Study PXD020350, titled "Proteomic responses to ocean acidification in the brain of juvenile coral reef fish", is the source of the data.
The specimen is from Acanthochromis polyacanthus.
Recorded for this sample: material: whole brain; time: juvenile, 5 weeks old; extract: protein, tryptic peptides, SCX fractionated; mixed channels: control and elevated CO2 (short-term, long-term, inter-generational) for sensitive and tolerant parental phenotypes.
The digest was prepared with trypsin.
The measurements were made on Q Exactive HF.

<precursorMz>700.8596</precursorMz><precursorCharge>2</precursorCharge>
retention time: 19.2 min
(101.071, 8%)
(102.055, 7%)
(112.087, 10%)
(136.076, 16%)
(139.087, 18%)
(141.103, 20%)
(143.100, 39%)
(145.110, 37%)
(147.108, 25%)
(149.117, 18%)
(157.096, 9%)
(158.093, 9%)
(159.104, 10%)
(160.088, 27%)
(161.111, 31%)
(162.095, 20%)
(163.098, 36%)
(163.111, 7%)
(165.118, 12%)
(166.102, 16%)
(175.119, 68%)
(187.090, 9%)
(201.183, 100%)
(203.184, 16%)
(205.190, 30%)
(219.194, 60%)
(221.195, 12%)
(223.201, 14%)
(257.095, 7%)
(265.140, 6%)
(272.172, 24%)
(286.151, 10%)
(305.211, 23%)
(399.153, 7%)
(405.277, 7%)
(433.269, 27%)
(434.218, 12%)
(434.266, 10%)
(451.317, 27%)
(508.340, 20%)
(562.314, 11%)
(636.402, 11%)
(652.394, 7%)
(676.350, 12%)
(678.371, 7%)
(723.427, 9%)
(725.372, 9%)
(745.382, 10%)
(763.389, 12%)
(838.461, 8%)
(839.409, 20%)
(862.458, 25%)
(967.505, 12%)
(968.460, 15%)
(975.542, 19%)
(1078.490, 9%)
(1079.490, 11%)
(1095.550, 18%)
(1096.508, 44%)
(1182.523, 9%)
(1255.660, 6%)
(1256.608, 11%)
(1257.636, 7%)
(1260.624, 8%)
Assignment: (itraq8)-QEYLEMQR
Confidence: 99%
Calculated mass: 1399.7073 Da
Precursor mass error: -1.9 ppm
Share of listed intensity explained: 24%
Cleavages seen: 6 of 7
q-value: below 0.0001
Protein: Hepatocyte growth factor-regulated tyrosine kinase substrate (A0A3Q1F848)
Organism: Acanthochromis polyacanthus
Precursor neutral mass: 1399.705 Da
Peak labels: 175.12 is y1 | 434.22 is y3 | 676.35 is y5 | 839.41 is y6 | 968.46 is y7 | 433.27 is b1 | 562.31 is b2 | 725.37 is b3 | 838.46 is b4 | 967.51 is b5 | 158.09 is y1-NH3 | 286.15 is y2-NH3 | 405.28 is a1 | 101.07 is Q immonium | 102.06 is E immonium | 112.09 is R-NH3 immonium | 136.08 is Y immonium | 305.21 is intact tag